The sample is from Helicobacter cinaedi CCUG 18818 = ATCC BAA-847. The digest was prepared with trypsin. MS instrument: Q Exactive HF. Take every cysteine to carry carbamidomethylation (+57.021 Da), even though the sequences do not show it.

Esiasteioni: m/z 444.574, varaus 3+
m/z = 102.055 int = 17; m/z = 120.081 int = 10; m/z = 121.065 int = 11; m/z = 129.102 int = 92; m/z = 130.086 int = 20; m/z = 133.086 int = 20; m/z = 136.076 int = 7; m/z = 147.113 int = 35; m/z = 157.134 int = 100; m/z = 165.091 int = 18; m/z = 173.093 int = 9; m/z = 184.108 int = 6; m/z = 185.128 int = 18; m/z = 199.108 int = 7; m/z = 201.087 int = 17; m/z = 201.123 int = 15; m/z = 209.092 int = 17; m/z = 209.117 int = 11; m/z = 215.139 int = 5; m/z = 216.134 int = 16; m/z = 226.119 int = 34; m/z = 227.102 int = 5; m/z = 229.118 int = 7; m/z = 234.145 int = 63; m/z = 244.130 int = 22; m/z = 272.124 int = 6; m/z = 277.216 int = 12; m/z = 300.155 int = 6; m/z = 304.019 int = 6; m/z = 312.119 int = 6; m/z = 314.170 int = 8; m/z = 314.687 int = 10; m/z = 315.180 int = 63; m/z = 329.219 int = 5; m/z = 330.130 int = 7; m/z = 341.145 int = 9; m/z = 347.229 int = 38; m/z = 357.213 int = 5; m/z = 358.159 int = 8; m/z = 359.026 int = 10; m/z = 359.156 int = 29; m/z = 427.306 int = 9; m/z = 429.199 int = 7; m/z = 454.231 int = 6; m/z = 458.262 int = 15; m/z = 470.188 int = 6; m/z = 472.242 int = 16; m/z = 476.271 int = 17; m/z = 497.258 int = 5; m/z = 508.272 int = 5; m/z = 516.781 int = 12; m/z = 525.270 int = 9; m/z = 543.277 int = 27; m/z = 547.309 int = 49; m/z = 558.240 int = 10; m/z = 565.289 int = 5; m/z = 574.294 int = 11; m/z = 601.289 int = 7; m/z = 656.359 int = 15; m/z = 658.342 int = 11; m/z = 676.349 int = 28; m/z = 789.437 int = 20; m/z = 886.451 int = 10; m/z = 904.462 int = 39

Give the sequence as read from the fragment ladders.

Charge 3+ and m/z 444.574 put the neutral mass of the precursor at 1330.700 Da.

Series: y; read from: C-terminus; start: water plus a proton (19.018):
y1 147.113: +128.095 = K
y2 234.145: +87.032 = S
y3 347.229: +113.084 = L/I
y4 476.271: +129.042 = E
y5 547.309: +71.038 = A
y6 676.349: +129.040 = E
y7 789.437: +113.088 = L/I
y8 904.462: +115.025 = D
Beyond the last y ion, up to the whole peptide (MH+): 427.25 = a gap that this step does not resolve

b-ion series, N-terminus onward, starting at 1.007 (a proton):
b2 185.128: +184.121 = a mass that would fit A + L/I
b3 300.155: +115.027 = D
b5 543.277: +243.122 = a mass that would fit D + K, or R + S
b6 656.359: +113.082 = L/I

Between the cleavages of b 300.155 and y 904.462, by the precursor mass: 128.10 = K

Together the steps give [184.121]DKDLEAELSK, with each open stretch written as its mass. Each L may be isoleucine.

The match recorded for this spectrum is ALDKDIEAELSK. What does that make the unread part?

- AL: calculated 184.121, observed 184.121
The whole peptide comes to 1330.698 Da, against 1330.700 measured.

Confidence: 0.99
Identified fragments:
157.13 → a2
129.10 → y1-H2O
234.15 → y2
547.31 → y5
904.46 → y8
347.23 → y3
147.11 → y1
359.16 → internal DKD
676.35 → y6
543.28 → b5
244.13 → internal DK
789.44 → y7
130.09 → y1-NH3
185.13 → b2
102.06 → E immonium
201.09 → internal EA
476.27 → y4
472.24 → internal LDKD
216.13 → y2-H2O
201.12 → internal LS
458.26 → y4-H2O
656.36 → b6
516.78 → y9++
574.29 → y10++
658.34 → y6-H2O
886.45 → y8-H2O
173.09 → internal EA-CO
525.27 → b5-H2O
314.17 → internal IEA
358.16 → internal DIE
229.12 → internal LD
330.13 → internal EAE
429.20 → internal DIEA
312.12 → internal EAE-H2O
300.16 → b3
565.29 → y10-H2O++
357.21 → internal LDK
508.27 → y9-NH3++
329.22 → y3-H2O